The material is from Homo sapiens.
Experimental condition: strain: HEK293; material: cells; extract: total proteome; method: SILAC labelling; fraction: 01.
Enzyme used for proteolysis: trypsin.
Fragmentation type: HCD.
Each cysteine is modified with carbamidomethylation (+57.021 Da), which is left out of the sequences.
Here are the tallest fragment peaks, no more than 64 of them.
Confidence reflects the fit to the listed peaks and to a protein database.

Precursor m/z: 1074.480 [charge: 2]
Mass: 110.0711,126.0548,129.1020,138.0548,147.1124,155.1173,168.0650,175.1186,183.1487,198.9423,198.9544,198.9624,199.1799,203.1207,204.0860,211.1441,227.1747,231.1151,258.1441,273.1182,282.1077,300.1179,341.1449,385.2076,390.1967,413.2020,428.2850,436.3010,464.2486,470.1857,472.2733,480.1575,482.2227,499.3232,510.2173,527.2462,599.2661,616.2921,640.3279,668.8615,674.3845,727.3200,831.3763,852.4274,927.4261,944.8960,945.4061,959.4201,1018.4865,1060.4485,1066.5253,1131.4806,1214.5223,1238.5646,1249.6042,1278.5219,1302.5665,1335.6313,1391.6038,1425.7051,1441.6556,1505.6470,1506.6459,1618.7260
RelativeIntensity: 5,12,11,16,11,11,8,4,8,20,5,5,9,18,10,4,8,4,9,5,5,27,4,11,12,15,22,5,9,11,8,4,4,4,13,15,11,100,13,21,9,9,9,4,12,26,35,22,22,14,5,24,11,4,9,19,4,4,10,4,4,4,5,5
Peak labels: 147.1124 = y1+ +K, 390.1967 = y3+ +NE, 616.2921 = y5+ +PE, 831.3763 = y7+ +SQ, 1060.4485 = y9+ +DN, 1131.4806 = y10+ +A, 1278.5219 = y11+ +M(ox), 1391.6038 = y12+ +L, 1505.6470 = y13+ +N, 1618.7260 = y14+ +L, 959.4201 = y17++ +PSD, 231.1151 = b2+ +VM, 129.1020 = y1-H2O+, 258.1441 = y2-H2O+, 599.2661 = y5-NH3+, 727.3200 = y6-NH3+, 1214.5223 = y11-CH4SO+, 1441.6556 = y13-CH4SO+, 927.4261 = y17-CH4SO++, 852.4274 = b8-H2O+, 203.1207 = a2+, 282.1077 = PSD-H2O internal, 300.1179 = PSD internal, 341.1449 = PEN internal, 413.2020 = PSDL internal, 470.1857 = PENE internal, 527.2462 = PSDLN internal, 640.3279 = PSDLNL internal, 1506.6459 = y13+ isotope
Ranking:
* VMPSDLNLM(ox)ADNSQPENEK (confidence 99%)
Mods: oxidation on M9
Calculated monoisotopic mass: 2146.9511 Da
Backbone bonds with an ion: 11 of 18
Taxon: Homo sapiens
Order taken from the database: V1-M2, P3-D5, D11-N12, S13-Q14, P15-E16, N17-E18